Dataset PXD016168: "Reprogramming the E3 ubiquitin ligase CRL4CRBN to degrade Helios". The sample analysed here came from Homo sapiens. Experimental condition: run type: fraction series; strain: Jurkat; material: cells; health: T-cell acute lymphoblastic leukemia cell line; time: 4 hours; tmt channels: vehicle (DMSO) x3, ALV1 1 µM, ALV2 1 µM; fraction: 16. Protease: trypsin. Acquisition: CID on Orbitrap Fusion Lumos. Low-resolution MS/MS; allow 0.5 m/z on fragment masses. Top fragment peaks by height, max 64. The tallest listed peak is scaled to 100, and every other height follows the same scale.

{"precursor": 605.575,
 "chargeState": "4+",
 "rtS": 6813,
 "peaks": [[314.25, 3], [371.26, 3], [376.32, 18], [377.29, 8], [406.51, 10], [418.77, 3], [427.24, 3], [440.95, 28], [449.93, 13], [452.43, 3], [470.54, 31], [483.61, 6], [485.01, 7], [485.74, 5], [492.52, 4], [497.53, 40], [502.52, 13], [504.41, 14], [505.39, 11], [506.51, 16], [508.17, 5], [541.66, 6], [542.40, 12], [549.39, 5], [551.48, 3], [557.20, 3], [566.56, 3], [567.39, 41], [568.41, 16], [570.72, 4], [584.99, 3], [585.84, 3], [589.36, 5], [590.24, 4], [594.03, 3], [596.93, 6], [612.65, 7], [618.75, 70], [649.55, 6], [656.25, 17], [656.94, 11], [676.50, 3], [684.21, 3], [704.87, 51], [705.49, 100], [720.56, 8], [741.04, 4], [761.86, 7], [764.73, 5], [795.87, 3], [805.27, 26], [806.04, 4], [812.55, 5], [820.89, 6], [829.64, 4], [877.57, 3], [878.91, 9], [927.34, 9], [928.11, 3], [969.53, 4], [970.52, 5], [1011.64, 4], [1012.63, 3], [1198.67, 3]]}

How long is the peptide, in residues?
19 residues long.

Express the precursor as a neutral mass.
2418.271 Da [(m/z − 1.00728) × 4].

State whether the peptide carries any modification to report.
Yes, a TMT 6/10/11-plex tag on the N-terminus.

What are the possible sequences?
1) [TMT6plex]-HSLPFSLPSQMEPRPDVPR: 99%

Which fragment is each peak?
y16^3+ (618.75), y12^2+ (704.87), b3 (567.39), y12^3+ (470.54), b6-H2O^2+ (440.95), y14^2+ (805.27), y11^2+ or y17^3+ (656.25), b7^2+ (506.51), b3 isotope (568.41), b6^2+ (449.93), b5^2+ (406.51), y15^2+ (878.91), y16^2+ (927.34), b7 (1011.64), y3 (371.26), b7 isotope (1012.63)

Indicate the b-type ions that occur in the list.
b3, b5, b6 and b7.

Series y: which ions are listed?
y3, y12, y14, y15 and y16.